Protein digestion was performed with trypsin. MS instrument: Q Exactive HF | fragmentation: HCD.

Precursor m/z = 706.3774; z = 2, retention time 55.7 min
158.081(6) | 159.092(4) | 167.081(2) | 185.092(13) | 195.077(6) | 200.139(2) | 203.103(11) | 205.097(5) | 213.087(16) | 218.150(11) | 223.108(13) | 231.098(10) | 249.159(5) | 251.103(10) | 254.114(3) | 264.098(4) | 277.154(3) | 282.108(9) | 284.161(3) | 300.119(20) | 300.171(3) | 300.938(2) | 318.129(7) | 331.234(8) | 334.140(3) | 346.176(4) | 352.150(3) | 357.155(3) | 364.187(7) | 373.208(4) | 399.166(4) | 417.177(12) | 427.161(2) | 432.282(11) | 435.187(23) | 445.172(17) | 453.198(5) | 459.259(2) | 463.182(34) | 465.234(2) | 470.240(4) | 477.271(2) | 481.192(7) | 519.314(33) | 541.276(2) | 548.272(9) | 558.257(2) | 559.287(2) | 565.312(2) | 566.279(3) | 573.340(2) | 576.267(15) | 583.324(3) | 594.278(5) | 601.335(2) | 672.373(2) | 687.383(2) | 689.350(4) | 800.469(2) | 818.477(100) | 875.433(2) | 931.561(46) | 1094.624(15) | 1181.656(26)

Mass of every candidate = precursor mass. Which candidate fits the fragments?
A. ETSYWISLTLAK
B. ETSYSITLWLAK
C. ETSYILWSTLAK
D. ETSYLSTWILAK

C, that is, ETSYILWSTLAK. b and y ions with a match: 9 for A, 8 for B, 12 for C and 10 for D.

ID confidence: 99%
Assignments: {"159.09": "immonium W", "200.14": "y2-18", "203.10": "a2", "213.09": "b2-18", "218.15": "y2", "223.11": "internal SY-28", "231.10": "b2", "249.16": "internal YI-28", "251.10": "internal SY", "277.15": "internal YI", "300.12": "b3-18", "300.17": "internal LW", "318.13": "b3", "331.23": "y3", "334.14": "internal TSY-18", "346.18": "internal SYI-18", "352.15": "internal TSY", "364.19": "internal SYI", "373.21": "internal STLA", "432.28": "y4", "453.20": "a4", "463.18": "b4-18", "465.23": "internal TSYI", "477.27": "internal SYIL", "481.19": "b4", "519.31": "y5", "566.28": "a5", "576.27": "b5-18", "594.28": "b5", "687.38": "y6-18", "689.35": "b6-18", "800.47": "y7-18", "818.48": "y7", "875.43": "b7-18", "931.56": "y8", "1094.62": "y9", "1181.66": "y10"}